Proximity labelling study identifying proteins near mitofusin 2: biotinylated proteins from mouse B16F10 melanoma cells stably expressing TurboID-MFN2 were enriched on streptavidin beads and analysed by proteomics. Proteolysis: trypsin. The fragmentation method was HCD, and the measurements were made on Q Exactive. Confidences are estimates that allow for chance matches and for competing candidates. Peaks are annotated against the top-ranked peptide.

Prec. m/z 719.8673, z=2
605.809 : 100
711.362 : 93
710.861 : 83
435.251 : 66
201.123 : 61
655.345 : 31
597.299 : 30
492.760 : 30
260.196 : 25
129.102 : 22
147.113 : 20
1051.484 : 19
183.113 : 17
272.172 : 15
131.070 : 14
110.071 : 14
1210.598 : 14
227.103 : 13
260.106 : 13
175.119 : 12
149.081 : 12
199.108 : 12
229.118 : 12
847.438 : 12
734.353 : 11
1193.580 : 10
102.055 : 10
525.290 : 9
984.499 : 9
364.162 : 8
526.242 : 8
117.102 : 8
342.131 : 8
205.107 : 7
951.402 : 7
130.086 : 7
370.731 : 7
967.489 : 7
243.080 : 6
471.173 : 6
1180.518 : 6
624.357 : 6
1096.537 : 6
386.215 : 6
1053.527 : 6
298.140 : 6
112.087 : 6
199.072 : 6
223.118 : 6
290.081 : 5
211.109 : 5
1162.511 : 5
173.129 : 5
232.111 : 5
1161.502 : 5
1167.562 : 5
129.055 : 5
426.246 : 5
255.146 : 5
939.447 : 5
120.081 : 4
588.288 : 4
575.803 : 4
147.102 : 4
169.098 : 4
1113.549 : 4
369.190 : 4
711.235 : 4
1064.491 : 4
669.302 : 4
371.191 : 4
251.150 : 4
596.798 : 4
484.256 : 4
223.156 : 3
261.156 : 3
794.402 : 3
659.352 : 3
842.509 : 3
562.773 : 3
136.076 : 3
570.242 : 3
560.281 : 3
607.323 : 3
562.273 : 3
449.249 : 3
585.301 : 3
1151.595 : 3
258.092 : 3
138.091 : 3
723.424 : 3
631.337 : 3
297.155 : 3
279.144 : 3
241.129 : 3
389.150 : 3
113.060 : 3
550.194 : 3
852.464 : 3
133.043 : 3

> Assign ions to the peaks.
175.119 (y1); 272.172 (y2); 386.215 (y3); 370.731 (y6++); 435.251 (y7++); 492.760 (y8++); 1113.549 (y9); 1210.598 (y10); 605.809 (y10++); 655.345 (y11++); 229.118 (b2); 570.242 (b5); 1053.527 (b9); 1167.562 (b10); 255.146 (y2-NH3); 369.190 (y3-NH3); 525.290 (y4-NH3); 624.357 (y5-NH3); 723.424 (y6-NH3); 852.464 (y7-NH3); 426.246 (y7-H2O++); 967.489 (y8-NH3); 484.256 (y8-NH3++); 1096.537 (y9-NH3); 1193.580 (y10-NH3); 596.798 (y10-H2O++); 597.299 (y10-NH3++); 211.109 (b2-H2O); 102.055 (a1); 201.123 (a2); 710.861 (precursor-H2O++); 711.362 (precursor-NH3++); 199.108 (internal PE-CO); 227.103 (internal PE); 342.131 (internal PED); 471.173 (internal PEDE); 112.087 (immonium R-NH3)

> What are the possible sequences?
EVPEDEVVRNPR (99%)

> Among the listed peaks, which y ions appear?
y1, y2, y3, y6, y7, y8, y9, y10 and y11.

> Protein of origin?
Protein LYRIC (Mtdh, Q80WJ7), residues 133 to 144.